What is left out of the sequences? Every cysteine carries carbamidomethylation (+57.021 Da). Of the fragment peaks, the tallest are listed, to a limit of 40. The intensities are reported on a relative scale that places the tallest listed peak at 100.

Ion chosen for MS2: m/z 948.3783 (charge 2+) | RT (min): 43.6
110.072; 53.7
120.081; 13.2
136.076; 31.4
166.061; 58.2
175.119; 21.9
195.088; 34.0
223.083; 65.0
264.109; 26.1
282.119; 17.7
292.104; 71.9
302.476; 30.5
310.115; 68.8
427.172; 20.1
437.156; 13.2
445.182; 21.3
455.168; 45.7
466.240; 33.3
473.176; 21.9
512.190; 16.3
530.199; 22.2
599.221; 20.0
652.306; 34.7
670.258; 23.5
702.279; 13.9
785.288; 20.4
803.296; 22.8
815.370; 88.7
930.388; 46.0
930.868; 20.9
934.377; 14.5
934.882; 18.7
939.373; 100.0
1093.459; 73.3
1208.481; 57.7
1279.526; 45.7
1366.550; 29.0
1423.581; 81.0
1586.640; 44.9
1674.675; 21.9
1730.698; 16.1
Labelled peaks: y1 = 175.119, y4 = 466.240, y6 = 652.306, y7 = 815.370, y8 = 930.388, y9 = 1093.459, y10 = 1208.481, y11 = 1279.526, y12 = 1366.550, y13 = 1423.581, y14 = 1586.640, y16 = 1730.698, b1 = 166.061, b2 = 223.083, b3 = 310.115, b4 = 473.176, b5 = 530.199, b8 = 803.296, b3-H2O = 292.104, b4-H2O = 455.168, b5-H2O = 512.190, b6-H2O = 599.221, b7-H2O = 670.258, b8-H2O = 785.288, a2 = 195.088, a3 = 282.119, a4 = 445.182, parent-H2O^2+ = 939.373, imm H = 110.072, imm F = 120.081, imm Y = 136.076
Leading candidate: (fo)-HGSYGSADYDYGESGFR - fairly high, 90%
Mods: formylation on the N-terminus
Formula: C82H106N22O31
Theoretical neutral mass: 1894.7394 Da
Species: Homo sapiens
Order not fixed by the main ion series: G12-E13, S14-F16

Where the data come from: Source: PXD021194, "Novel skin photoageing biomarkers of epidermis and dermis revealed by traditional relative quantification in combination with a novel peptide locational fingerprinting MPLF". The sample analysed here came from Homo sapiens. Experimental condition: material: skin epidermis. The sample was digested using trypsin. Instrument = Q Exactive; fragmentation = HCD.